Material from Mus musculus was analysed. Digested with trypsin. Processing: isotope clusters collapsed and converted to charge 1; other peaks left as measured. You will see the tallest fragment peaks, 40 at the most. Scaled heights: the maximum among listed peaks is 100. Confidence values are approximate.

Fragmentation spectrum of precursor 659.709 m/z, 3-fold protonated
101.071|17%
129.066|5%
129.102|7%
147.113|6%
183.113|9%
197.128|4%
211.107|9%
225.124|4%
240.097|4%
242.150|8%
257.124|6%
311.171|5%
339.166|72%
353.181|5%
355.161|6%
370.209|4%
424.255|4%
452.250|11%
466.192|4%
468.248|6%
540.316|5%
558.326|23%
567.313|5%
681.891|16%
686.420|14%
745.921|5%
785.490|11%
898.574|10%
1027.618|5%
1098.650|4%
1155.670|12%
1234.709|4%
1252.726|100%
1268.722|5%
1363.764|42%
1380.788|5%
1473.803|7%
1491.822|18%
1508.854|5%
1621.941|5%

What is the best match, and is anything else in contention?
QVQLQQPGAELVKPGASVK, 0.98

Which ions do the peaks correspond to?
a1 101.071
internal GA 129.066
y1-H2O 129.102
y1 147.113
b2-NH3 211.107
internal QL 242.150
internal QQ 257.124
b3-NH3 339.166
internal PGAE 355.161
internal QLQ 370.209
b4-NH3 452.250
internal PGAEL 468.248
y6-H2O 540.316
y6 558.326
internal PGAELV 567.313
y14-H2O^2+ 681.891
y7 686.420
y15-H2O^2+ 745.921
y8 785.490
y9 898.574
y10 1027.618
y11 1098.650
y12 1155.670
y13-H2O 1234.709
y13 1252.726
y14-NH3 1363.764
y14 1380.788
y15-NH3 1491.822
y15 1508.854
y16 1621.941

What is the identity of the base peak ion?
For m/z 1252.726, the assignment is y13: the last 13 residues (PGAELVKPGASVK), charge 1+.

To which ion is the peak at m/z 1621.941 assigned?
The peak at m/z 1621.941 is y16: the last 16 residues (LQQPGAELVKPGASVK), charge 1+.

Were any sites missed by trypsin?
Count: 0.

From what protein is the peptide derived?
Ig heavy chain V region 1-72 (Ighv1-72, P06328), residues 20 to 38; the same sequence is also encoded elsewhere (other genes: 14).